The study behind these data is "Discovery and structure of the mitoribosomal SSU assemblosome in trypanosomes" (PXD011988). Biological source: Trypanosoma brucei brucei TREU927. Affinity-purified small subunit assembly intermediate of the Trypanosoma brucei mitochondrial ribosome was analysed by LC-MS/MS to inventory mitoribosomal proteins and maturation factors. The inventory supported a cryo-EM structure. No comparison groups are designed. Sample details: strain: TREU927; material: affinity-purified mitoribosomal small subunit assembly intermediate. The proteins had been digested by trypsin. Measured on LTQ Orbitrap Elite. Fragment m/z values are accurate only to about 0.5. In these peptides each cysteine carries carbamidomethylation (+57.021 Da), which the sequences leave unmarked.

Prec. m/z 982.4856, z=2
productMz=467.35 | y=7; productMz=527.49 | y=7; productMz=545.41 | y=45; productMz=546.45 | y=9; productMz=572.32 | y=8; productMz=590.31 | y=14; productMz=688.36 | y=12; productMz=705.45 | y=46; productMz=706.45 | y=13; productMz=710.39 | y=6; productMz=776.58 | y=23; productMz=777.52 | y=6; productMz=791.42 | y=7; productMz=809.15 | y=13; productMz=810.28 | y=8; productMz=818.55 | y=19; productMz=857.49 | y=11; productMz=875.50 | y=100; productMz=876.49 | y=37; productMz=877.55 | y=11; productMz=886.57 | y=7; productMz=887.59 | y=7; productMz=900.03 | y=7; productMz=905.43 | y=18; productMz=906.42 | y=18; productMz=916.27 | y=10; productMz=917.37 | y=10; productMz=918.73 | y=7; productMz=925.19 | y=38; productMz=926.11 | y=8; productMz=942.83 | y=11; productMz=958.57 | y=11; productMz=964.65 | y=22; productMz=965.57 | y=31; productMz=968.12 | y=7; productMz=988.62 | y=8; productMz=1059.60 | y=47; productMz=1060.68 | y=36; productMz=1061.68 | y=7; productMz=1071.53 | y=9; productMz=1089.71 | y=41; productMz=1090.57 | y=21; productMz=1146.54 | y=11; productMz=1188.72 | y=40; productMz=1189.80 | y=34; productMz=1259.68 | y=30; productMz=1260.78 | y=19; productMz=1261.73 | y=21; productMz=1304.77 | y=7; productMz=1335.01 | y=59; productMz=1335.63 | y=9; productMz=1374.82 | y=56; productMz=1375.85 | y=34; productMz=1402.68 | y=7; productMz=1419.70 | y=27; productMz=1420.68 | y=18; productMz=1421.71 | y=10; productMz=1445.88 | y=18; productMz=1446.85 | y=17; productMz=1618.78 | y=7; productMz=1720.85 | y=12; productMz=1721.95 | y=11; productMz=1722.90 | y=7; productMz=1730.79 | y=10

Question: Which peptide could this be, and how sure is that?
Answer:
1) DKGSMAWEALGLCPTLSK (99%)

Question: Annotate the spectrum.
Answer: 875.50 -> y8, 1374.82 -> y12, 1059.60 -> y10, 705.45 -> y6, 545.41 -> y5, 1089.71 -> b10, 1188.72 -> y11, 925.19 -> y17++, 876.49 -> y8 isotope, 1060.68 -> y10 isotope, 1189.80 -> y11 isotope, 1375.85 -> y12 isotope, 1259.68 -> b12, 1419.70 -> b13, 776.58 -> b7, 1090.57 -> b10 isotope, 818.55 -> y7, 1260.78 -> b12 isotope, 905.43 -> b8, 1420.68 -> b13 isotope, 1445.88 -> y13, 1446.85 -> y13 isotope, 590.31 -> b6, 706.45 -> y6 isotope, 688.36 -> y6-NH3 or y12++, 1720.85 -> y16, 1146.54 -> b11, 1721.95 -> y16 isotope, 857.49 -> y8-H2O, 958.57 -> b9-H2O, 1730.79 -> b16, 916.27 -> y17-H2O++, 1071.53 -> b10-H2O, 546.45 -> y5 isotope, 988.62 -> y9, 572.32 -> b6-H2O, 1402.68 -> b13-NH3, 887.59 -> b8-H2O, 527.49 -> y5-H2O, 710.39 -> b13++, 777.52 -> b7 isotope

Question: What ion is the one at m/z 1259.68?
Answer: Identity of m/z 1259.68: b12 - the first 12 residues (DKGSMAWEALGL), charge 1+.

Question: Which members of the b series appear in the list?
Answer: b6, b7, b8, b10, b11, b12, b13 and b16.

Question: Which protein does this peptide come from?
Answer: ATP-dependent RNA helicase (Tb04.1H19.1490, D6XFK8), residues 196 to 213.

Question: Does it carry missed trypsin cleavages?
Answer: The peptide has 1, after K2.